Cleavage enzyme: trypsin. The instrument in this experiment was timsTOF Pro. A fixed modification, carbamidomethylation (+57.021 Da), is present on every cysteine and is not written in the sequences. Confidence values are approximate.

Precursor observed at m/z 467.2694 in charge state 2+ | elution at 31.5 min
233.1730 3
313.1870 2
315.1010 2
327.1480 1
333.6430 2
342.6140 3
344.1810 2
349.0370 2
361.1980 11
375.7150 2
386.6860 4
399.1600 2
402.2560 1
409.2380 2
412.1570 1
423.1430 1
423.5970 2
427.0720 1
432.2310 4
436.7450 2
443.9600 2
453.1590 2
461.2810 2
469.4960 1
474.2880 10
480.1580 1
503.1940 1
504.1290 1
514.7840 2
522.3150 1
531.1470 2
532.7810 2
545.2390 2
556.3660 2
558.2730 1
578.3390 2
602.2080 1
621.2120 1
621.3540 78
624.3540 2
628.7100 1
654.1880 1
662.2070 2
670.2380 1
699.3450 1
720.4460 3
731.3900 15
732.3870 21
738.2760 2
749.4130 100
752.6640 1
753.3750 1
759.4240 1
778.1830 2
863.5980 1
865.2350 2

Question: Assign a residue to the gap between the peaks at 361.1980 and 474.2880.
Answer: Between the peaks lies a gap of 113.0900, matching leucine or isoleucine (L/I), for which the residue mass is 113.0841.

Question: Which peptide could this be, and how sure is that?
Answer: ALQFIWR [near certain]

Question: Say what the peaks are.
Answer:
ion	m/z
y2	361.1980
y3	474.2880
y4	621.3540
y5	749.4130
b3	313.1870
b6	759.4240
y5-NH3	732.3870

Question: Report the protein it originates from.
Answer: ABC transporter domain-containing protein (L914_07844, W2NIB9), residues 1444 to 1450; the same sequence is also encoded elsewhere (other genes: 4).

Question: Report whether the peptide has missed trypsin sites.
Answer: Zero.

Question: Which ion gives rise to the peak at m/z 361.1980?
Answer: What appears at m/z 361.1980 is y2, namely the last 2 residues (WR), charge 1+.

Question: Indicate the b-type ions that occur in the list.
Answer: b3 and b6.